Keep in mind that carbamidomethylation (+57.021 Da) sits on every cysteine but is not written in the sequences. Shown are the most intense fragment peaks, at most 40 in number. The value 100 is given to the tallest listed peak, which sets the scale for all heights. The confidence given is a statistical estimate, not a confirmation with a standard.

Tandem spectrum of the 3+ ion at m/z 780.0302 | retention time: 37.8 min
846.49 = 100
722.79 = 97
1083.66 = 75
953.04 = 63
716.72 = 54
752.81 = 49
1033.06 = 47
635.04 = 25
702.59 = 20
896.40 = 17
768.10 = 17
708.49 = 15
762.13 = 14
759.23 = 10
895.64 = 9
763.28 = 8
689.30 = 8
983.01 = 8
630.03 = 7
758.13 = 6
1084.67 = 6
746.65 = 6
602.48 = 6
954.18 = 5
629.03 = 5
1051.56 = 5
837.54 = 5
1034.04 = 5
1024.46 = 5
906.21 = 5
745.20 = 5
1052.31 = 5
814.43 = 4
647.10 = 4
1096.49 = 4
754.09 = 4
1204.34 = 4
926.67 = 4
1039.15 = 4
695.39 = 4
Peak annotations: y_14++ (846.49), y_18+++ (722.79), y_18++ (1083.66), y_16++ (953.04), y_17++ (1033.06), y_11++ (635.04), y_15++ (896.40), y_12++ (708.49), b_7-NH3+ (759.23), b_19++ (1096.49)
Proposed peptides:
#1 TATCNVEFFPM[Oxidation]LCGSAFKNK (prob. 0.99)
Modifications: oxidation on M11 | Monoisotopic mass: 2337.0592 Da | Precursor mass error: +4.1 ppm | Backbone bonds with an ion: 8 of 19 | Protein match: Elongation factor G (fusA, A0A2T5IP98) | Protein positions: 247-266 | Observed mass: 2337.069 Da

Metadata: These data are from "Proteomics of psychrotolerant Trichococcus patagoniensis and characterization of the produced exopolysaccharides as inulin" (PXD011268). Organism of origin: Trichococcus patagoniensis. Sample conditions: strain: DSM 18806T; material: cells; treatment: growth at 0 °C; extract: French press lysate, in-gel tryptic digest; fraction: gel slice b. Digestion of the proteins employed trypsin. Measured on LTQ Orbitrap (CID). Fragments were measured at unit resolution, so match them within 0.5 m/z.